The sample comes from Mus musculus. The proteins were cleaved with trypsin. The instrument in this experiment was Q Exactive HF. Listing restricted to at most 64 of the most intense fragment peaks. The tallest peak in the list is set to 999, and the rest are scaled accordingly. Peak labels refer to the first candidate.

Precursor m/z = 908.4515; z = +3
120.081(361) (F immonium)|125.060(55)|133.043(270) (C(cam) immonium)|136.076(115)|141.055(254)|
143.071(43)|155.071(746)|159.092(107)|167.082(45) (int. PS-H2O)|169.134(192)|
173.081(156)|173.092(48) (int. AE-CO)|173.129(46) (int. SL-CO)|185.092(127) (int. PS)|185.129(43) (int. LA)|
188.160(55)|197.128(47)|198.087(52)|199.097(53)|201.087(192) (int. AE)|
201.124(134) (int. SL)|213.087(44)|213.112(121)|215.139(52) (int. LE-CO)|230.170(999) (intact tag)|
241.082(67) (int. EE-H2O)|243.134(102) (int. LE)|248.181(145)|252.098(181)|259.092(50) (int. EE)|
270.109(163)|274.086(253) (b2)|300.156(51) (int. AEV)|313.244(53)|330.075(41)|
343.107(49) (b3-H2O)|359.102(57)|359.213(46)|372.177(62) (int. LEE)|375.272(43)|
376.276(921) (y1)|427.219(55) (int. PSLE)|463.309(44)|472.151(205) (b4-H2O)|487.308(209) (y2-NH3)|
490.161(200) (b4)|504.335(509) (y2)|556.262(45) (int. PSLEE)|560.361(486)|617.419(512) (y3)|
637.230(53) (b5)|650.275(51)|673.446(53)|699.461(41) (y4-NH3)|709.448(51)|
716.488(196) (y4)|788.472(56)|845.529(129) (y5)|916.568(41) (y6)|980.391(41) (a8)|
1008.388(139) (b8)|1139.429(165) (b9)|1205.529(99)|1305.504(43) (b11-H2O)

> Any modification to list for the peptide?
Reportable modification: yes; acetylation on the N-terminus, carbamidomethylation on C2 and a TMT 6/10/11-plex tag on K21.

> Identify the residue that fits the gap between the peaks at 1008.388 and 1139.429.
Gap 131.041: methionine (M), residue mass 131.040.

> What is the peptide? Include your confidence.
[Acetyl]-AC[Carbamidomethyl]SEFSFHMPSLEELAEVLQK[TMT6plex]
ID confidence: 99%

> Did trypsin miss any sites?
Zero missed sites.

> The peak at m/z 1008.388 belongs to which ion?
m/z 1008.388 is identified as b8, representing the first 8 residues (ACSEFSFH), charge 1+.